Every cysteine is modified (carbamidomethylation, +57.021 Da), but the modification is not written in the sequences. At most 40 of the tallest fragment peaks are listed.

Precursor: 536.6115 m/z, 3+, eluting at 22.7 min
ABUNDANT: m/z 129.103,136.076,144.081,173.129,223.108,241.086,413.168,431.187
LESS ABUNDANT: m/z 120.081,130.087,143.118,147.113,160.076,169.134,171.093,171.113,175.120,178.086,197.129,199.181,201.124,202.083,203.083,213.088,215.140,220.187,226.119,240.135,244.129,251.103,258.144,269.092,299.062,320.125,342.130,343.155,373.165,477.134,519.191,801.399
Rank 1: SYSLLDKPDEAIEK
Match probability: 0.60
Observed mass: 1606.813 Da
Annotated peaks: 147.113 = y1, 801.399 = y7, 251.103 = b2, 129.103 = y1-H2O, 130.087 = y1-NH3, 258.144 = y2-H2O, 320.125 = b3-H2O, 223.108 = a2, 342.130 = internal PDE, 413.168 = internal PDEA, 136.076 = Imm-Y

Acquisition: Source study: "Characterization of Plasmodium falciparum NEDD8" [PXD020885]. In terms of species, the sample is from Saccharomyces cerevisiae. Experimental condition: strain: BY4741; material: anti-HA immunoprecipitate of cell lysate; genotype: rub1 deletion expressing HA-tagged P. falciparum NEDD8; treatment: anti-HA immunoprecipitation; medium: YPD; extract: in-gel tryptic digest. The digesting enzyme was trypsin. MS2 spectra: HCD, acquired on Q Exactive HF.